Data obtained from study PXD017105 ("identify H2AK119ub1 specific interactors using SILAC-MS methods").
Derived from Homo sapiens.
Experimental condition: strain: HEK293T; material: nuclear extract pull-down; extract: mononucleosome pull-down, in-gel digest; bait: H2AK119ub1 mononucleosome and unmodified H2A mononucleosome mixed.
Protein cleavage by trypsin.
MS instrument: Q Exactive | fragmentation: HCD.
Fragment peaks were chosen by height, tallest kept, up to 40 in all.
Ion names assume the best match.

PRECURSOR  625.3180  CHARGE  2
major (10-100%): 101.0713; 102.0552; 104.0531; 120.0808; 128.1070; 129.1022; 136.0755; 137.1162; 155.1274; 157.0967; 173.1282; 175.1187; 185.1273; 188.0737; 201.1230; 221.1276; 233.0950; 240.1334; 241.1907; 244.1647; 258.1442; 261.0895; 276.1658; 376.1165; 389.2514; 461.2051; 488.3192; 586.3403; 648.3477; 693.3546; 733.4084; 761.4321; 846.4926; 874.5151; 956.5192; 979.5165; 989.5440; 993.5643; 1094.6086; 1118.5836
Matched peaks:
y6 761.4321
b3 376.1165
y8 989.5440
imm(M) 104.0531
y5 648.3477
a2 233.0950
b2 261.0895
y1 175.1187
y7 874.5151
y9 1118.5836
imm(E) 102.0552
y2 276.1658
y4 488.3192
y3 389.2514
First choice: MEDILC(cam)VLTR
Match confidence: secure, 99%
Other contenders: n/a
Calculated monoisotopic mass: 1248.6206 Da
Error: +0.7 ppm
Intensity explained: 50%
Backbone bonds with an ion: 9 of 9
Species: Homo sapiens
Precursor neutral mass: 1248.621 Da